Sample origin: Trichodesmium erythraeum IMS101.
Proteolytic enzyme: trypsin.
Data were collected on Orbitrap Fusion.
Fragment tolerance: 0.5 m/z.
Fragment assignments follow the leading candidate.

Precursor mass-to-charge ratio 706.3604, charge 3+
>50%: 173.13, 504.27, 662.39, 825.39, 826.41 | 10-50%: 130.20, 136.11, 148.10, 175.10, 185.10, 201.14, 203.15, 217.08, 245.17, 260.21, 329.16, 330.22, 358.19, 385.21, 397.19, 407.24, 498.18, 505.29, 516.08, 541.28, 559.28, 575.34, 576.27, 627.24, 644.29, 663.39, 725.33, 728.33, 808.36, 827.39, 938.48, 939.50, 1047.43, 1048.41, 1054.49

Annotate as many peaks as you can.
y2 +IK at 260.21; y3 +F at 407.24; y4 +P at 504.27; y5 +A at 575.34; y6 +S at 662.39; y7 +Y at 825.39; y8 +I at 938.48; b2 +TV at 201.14; b3 +Q at 329.16; b5 +TE at 559.28; b13²⁺ at 728.33; y6-H2O at 644.29; y7-NH3 at 808.36; b5-H2O at 541.28; b10-NH3 at 1047.43; a2 at 173.13; imm. Y at 136.11; y4 M+1 at 505.29; y5 M+1 at 576.27; y6 M+1 at 663.39; b10-NH3 M+1 at 1048.41

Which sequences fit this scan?
1. TVQTETTTTTDIYSAPFIK 0.99

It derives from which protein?
ORF2 (Tery_4141, Q9KJL5), residues 2 to 20.